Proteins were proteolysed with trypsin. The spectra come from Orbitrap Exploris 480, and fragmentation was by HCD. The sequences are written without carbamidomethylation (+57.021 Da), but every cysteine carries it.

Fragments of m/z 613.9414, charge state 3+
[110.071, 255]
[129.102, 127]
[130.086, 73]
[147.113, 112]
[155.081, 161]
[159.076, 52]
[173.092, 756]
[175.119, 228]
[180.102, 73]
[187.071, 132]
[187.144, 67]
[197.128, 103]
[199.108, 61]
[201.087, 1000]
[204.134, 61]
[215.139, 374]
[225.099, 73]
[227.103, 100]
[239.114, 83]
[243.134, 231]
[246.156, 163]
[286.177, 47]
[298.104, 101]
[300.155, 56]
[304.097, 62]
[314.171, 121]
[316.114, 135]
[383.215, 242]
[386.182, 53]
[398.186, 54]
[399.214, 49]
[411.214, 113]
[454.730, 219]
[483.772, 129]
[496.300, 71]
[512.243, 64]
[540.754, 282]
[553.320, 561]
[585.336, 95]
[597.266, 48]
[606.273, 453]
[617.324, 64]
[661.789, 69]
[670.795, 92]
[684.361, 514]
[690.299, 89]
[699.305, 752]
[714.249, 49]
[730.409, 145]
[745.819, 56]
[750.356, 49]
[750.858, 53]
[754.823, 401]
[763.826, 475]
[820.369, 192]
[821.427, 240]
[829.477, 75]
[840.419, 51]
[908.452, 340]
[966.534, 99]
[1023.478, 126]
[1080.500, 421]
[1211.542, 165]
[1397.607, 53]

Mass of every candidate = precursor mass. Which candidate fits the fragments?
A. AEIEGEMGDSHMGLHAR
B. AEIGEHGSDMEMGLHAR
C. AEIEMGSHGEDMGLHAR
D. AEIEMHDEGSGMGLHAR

Final answer: A, AEIEGEMGDSHMGLHAR. Ion types: b and y; matched: 23 for A, 11 for B, 12 for C and 12 for D.

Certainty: secure
Matched peaks:
201.087	b2
173.092	a2
699.305	y13(2+)
553.320	y5
684.361	y6
763.826	y14(2+)
606.273	y11(2+)
1080.500	y10
754.823	y14-H2O(2+)
215.139	int. EI-CO
908.452	y8
540.754	y10(2+)
110.071	imm H
383.215	y3
821.427	y7
243.134	int. EI
175.119	y1
454.730	y8(2+)
820.369	y15(2+)
1211.542	y11
246.156	y2
316.114	int. EGE
187.071	int. EG
1023.478	y9
314.171	b3
411.214	y7(2+)
298.104	int. EGE-H2O
670.795	y12(2+)
690.299	y13-H2O(2+)
225.099	int. SH
496.300	y4
661.789	y12-H2O(2+)
512.243	y9(2+)
304.097	int. MGD
300.155	int. IEG
1397.607	y13
159.076	int. EG-CO
597.266	y11-H2O(2+)
286.177	a3
Apparently also in the isolation window: IM(+15.99)HVIGDLQGK/2 at m/z 613.83, with y1 147.113, y2 204.134, b3 398.186, y6 617.324, y7 730.409, y8 829.477, y9 966.534